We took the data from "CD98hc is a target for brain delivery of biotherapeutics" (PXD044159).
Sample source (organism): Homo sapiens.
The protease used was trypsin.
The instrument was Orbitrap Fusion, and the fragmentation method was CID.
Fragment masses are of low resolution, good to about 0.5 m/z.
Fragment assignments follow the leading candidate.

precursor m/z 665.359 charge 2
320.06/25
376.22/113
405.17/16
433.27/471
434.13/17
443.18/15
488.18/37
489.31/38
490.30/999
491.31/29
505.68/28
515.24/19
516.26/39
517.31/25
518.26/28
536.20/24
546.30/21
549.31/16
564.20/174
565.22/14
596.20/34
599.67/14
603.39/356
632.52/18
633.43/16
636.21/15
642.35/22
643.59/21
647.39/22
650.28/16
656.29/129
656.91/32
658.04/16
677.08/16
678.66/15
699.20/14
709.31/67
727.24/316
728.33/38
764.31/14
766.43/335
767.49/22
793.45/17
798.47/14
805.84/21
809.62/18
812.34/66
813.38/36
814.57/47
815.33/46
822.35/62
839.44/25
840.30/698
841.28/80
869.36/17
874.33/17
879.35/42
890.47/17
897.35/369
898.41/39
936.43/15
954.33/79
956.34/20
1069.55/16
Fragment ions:
y_1 +K(tmt)	376.22
y_2 +G	433.27
y_3 +G	490.30
y_4 +I	603.39
y_5 +Y	766.43
b_3 +GFD	320.06
b_5 +LM	564.20
b_6 +Y	727.24
b_7 +I	840.30
b_9 +GG	954.33
b_5-H2O	546.30
b_6-H2O	709.31
b_7-H2O	822.35
b_8-H2O	879.35
a_5	536.20
a_7	812.34
b_8 or y_6	897.35
precursor-H2O++	656.29
y_2 iso1	434.13
y_3 iso1	491.31
b_5 iso1	565.22
b_6 iso1	728.33
y_5 iso1	767.49
b_7 iso1	841.28
Sequence: GFDLMYIGGK(tmt)
Confidence: 0.99
Modifications: a TMT 6/10/11-plex tag on K10; Theoretical neutral mass: 1328.7001 Da; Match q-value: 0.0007; Protein: Nephronectin (NPNT, Q6UXI9); Organism: Homo sapiens; Neutral mass: 1328.703 Da; Order taken from the database: G1-D3, L4-M5